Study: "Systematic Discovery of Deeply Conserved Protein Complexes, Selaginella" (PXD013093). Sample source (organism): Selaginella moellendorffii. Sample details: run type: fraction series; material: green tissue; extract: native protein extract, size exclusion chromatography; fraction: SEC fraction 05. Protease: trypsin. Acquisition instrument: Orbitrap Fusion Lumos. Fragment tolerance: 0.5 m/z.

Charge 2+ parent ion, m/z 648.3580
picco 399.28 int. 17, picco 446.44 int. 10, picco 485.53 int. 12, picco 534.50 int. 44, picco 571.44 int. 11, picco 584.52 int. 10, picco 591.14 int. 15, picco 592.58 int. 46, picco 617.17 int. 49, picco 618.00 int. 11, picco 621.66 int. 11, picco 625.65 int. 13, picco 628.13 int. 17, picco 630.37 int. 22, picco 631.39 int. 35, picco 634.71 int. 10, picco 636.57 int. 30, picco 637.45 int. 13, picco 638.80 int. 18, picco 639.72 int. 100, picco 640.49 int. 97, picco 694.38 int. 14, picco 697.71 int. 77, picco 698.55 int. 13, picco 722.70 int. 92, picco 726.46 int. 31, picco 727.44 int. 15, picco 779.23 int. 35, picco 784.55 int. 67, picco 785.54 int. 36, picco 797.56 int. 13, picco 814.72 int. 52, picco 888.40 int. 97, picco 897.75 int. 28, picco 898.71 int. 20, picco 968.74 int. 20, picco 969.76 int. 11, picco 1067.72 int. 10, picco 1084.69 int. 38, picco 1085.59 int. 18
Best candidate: DIVALSGGHTIGR - toss-up; else DIVALSGGHTLGR - toss-up
Precursor neutral mass: 1294.701 Da
Fragment annotation under the best match:
y4: 446.44
y7 +GGH: 697.71
y8 +S: 784.55
y9 +L: 897.75
y10 +A: 968.74
y11 +V: 1067.72
y11++: 534.50
y12++ +I: 591.14
b4: 399.28
precursor-H2O++: 639.72
y7 iso1: 698.55
y8 iso1: 785.54
y9 iso1: 898.71
y10 iso1: 969.76